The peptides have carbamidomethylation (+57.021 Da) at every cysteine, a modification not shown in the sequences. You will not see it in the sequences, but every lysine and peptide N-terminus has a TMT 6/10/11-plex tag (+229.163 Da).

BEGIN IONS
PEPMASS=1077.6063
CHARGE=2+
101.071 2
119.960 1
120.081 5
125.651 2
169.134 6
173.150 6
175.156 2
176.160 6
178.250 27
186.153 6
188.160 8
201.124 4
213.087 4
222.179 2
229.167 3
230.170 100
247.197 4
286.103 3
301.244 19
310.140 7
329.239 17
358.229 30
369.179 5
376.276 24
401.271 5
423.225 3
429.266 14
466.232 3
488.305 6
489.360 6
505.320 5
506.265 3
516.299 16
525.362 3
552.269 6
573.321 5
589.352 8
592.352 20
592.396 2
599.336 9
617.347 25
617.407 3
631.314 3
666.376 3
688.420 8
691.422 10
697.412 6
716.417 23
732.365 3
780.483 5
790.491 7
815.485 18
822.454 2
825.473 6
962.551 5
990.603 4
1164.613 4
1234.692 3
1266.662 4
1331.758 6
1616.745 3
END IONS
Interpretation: QASTVVFSDTVVVSEK (prob. 0.99)
Molecular formula: C90[13C]8H162N20[15N]2O31 | Monoisotopic mass: 2153.1985 Da | Mass error: -0.2 ppm | Explained intensity: 63% | Backbone bonds with an ion: 13 of 15 | Protein match: E3 UFM1-protein ligase 1 (UFL1, O94874) | Taxon: Homo sapiens | Neutral mass: 2153.198 Da
Peak annotations: 230.170 -> whole tag; 358.229 -> b1; 617.347 -> b4; 376.276 -> y1; 716.417 -> b5; 592.352 -> y3; 815.485 -> b6; 516.299 -> b3; 429.266 -> b2; 691.422 -> y4; 599.336 -> b4-H2O; 589.352 -> a4; 688.420 -> a5; 790.491 -> y5; 488.305 -> a3; 962.551 -> b7; 120.081 -> imm F; 505.320 -> y2; 401.271 -> a2; 990.603 -> y7; 1164.613 -> b9; 201.124 -> internal TV; 101.071 -> imm Q

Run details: Sample species: Homo sapiens. Conditions of this sample: material: secretome (cell culture supernatant). Digested with trypsin. What were the spectra measured on? Q Exactive.